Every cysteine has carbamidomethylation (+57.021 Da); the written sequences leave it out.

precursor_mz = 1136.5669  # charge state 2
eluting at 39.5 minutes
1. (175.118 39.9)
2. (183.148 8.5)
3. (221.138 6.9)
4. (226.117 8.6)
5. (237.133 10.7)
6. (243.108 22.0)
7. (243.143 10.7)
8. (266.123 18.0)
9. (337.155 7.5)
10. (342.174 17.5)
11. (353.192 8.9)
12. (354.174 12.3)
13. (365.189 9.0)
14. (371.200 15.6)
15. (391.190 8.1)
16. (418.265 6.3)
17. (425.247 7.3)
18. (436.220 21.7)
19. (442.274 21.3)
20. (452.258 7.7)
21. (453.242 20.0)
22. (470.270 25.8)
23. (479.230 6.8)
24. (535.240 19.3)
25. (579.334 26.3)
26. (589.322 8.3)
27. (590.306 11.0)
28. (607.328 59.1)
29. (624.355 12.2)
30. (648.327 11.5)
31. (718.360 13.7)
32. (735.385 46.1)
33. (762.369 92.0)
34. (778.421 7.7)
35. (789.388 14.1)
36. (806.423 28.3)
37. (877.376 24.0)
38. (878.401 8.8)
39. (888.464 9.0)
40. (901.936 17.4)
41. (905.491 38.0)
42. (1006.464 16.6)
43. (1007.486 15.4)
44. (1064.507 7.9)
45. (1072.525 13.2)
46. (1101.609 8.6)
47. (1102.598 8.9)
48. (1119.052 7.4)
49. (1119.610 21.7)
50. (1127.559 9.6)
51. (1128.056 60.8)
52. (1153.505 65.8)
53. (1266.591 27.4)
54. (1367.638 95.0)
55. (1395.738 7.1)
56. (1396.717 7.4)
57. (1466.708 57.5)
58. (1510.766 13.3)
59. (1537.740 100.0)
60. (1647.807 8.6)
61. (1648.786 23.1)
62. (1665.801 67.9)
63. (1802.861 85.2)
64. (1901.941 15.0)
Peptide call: KNQVHQAVTIFEDNLGSSER, high, 99%
Molecular formula: C96H154N30O34; Share of listed intensity explained: 89%; Organism: Phaeodactylum tricornutum; Measured neutral mass: 2271.119 Da; Residues the ladder does not order: F11-E12, G16-S17, S18-E19
What each peak is:
175.118,y1
391.190,y3
535.240,y5
648.327,y6
762.369,y7
1153.505,y10
1266.591,y11
1367.638,y12
1466.708,y13
1537.740,y14
1665.801,y15
1802.861,y16
901.936,y16 2+
1901.941,y17
1072.525,y19 2+
243.143,b2
371.200,b3
470.270,b4
607.328,b5
735.385,b6
806.423,b7
905.491,b8
1119.610,b10
1395.738,b12
1510.766,b13
1647.807,y15-H2O
1648.786,y15-NH3
226.117,b2-NH3
353.192,b3-H2O
354.174,b3-NH3
452.258,b4-H2O
453.242,b4-NH3
589.322,b5-H2O
590.306,b5-NH3
718.360,b6-NH3
789.388,b7-NH3
888.464,b8-NH3
1101.609,b10-H2O
1102.598,b10-NH3
442.274,a4
579.334,a5
1127.559,p-H2O 2+
1128.056,p-NH3 2+
237.133,VH internal
243.108,NQ internal
266.123,HQ internal
342.174,NQV internal
365.189,QVH internal
479.230,NQVH internal

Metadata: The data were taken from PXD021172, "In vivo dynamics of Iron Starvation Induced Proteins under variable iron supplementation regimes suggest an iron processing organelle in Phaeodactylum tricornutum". The sample material stems from Phaeodactylum tricornutum. Recorded for this sample: material: cells. Peptides were produced with trypsin as the protease. The mass spectrometer used for acquisition was Q Exactive Plus.